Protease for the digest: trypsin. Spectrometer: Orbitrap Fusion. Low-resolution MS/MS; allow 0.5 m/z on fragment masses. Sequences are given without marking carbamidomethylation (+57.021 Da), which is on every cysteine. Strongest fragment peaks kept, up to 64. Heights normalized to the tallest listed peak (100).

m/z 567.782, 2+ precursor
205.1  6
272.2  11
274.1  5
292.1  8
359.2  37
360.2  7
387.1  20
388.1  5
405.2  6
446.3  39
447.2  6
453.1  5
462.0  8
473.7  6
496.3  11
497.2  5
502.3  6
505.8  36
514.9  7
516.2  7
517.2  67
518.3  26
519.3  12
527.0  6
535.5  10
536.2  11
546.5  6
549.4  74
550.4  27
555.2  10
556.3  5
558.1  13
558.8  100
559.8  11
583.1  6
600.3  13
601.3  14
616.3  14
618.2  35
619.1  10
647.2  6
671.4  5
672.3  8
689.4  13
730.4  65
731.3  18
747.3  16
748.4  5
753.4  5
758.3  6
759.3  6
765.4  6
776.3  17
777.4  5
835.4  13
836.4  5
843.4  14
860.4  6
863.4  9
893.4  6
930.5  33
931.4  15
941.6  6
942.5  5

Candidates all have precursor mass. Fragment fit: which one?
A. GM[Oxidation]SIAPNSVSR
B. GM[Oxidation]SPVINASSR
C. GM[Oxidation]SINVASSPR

C

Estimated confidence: 99%
Ion assignments:
b2	205.1
y2	272.2
b3-H2O	274.1
b3	292.1
y3	359.2
y3+i	360.2
b4-H2O	387.1
b4	405.2
y4	446.3
y4+i	447.2
y5	517.2
y5+i	518.3
precursor-H2O^2	558.8
b6-H2O	600.3
b6-NH3	601.3
y6	616.3
b6	618.2
b6+i	619.1
b7-H2O	671.4
b7-NH3	672.3
b7	689.4
y7	730.4
y7+i	731.3
b8-H2O	758.3
b8-NH3	759.3
b8	776.3
b8+i	777.4
y8	843.4
b9	863.4
y9	930.5
y9+i	931.4